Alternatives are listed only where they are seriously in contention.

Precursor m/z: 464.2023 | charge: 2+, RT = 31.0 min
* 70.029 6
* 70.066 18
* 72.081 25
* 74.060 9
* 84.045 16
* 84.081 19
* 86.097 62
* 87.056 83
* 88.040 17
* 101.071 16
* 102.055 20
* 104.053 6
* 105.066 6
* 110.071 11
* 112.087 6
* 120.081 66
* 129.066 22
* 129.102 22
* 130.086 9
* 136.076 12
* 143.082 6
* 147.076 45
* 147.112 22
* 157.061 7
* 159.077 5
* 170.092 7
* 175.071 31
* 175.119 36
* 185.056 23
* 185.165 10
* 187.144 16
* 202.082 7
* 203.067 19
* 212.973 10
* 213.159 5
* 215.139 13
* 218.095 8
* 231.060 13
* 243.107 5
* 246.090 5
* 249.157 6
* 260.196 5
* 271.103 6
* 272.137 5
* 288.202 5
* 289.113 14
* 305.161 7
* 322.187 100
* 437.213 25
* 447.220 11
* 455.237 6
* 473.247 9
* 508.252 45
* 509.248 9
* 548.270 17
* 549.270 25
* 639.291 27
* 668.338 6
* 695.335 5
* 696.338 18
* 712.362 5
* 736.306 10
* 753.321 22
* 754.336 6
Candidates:
* SSNMADFR (99%)
Modifications: none; Calculated monoisotopic mass: 926.3916 Da; Mass error: -1.7 ppm; Share of listed intensity explained: 47%; Bond coverage: 6 of 7; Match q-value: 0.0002; Protein match: NAD-dependent protein deacylase sirtuin-5, mitochondrial (SIRT5, Q3ZBQ0); Protein's organism: Bos taurus; Observed mass: 926.390 Da; Peptide ends: one end was not made by the enzyme
Fragment annotation: 322.187 = y2; 87.056 = Imm-N; 120.081 = Imm-F; 147.076 = a2; 508.252 = y4; 175.119 = y1; 175.071 = b2; 639.291 = y5; 437.213 = y3; 88.040 = Imm-D; 289.113 = b3; 736.306 = y6-NH3; 305.161 = y2-NH3; 157.061 = b2-H2O; 271.103 = b3-H2O; 112.087 = Imm-R-NH3; 104.053 = Imm-M

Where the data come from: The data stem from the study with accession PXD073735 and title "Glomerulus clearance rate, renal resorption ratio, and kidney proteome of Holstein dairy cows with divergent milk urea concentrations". Sample source (organism): Bos taurus. Experimental condition: strain: German Holstein; material: kidney cortex and medulla; medium: total mixed ration, 15% crude protein. Cleavage enzyme: trypsin. Instrument = Q Exactive HF.